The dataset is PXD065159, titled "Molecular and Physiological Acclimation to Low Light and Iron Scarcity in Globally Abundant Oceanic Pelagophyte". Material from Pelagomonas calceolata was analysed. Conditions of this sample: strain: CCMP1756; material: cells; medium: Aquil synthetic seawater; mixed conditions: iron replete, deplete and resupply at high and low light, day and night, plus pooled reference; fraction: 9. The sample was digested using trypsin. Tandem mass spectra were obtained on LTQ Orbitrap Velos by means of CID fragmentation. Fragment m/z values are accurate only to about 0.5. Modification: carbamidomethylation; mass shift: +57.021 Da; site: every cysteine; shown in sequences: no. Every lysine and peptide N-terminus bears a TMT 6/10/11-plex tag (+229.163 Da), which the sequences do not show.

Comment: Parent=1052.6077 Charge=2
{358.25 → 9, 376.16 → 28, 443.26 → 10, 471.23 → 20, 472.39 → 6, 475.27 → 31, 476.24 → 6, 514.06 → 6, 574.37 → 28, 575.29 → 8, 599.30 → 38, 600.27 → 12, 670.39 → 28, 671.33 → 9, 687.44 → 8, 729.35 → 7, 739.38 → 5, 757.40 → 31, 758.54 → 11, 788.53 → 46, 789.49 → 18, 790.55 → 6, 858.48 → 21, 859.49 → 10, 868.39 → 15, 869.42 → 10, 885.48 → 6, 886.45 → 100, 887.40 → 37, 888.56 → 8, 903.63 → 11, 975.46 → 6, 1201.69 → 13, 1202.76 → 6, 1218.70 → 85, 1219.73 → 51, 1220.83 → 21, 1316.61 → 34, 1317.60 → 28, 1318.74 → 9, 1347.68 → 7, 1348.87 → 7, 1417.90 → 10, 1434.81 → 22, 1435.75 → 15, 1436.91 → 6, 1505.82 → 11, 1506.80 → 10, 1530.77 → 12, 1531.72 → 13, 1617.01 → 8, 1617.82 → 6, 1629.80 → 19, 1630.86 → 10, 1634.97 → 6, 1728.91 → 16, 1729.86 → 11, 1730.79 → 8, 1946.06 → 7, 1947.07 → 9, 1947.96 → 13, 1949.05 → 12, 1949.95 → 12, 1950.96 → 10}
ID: AGIQASEPAFDTIVVK (99%)
Chemical formula: C90[13C]8H160N20[15N]2O28 | Precursor error: +1.3 ppm | Share of listed intensity explained: 83% | Bond coverage: 11 of 15 | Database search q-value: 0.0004 | Precursor neutral mass: 2103.201 Da
Matched peaks:
mz,ion
358.25,b2 or y1-H2O
376.16,y1
443.26,a3
471.23,b3
472.39,b3 isotope
475.27,y2
476.24,y2 isotope
574.37,y3
575.29,y3 isotope
599.30,b4
600.27,b4 isotope
670.39,b5
671.33,b5 isotope
687.44,y4
729.35,a6
739.38,b6-H2O
757.40,b6
758.54,b6 isotope
788.53,y5
789.49,y5 isotope
858.48,a7
868.39,b7-H2O
885.48,y6-H2O
886.45,b7
887.40,b7 isotope
903.63,y6
1201.69,b10 or y9-NH3
1218.70,y9
1219.73,y9 isotope
1316.61,b11
1317.60,b11 isotope
1347.68,y10
1348.87,y10 isotope
1434.81,y11
1435.75,y11 isotope
1505.82,y12
1506.80,y12 isotope
1530.77,b13
1531.72,b13 isotope
1629.80,b14
1630.86,b14 isotope
1728.91,b15
1729.86,b15 isotope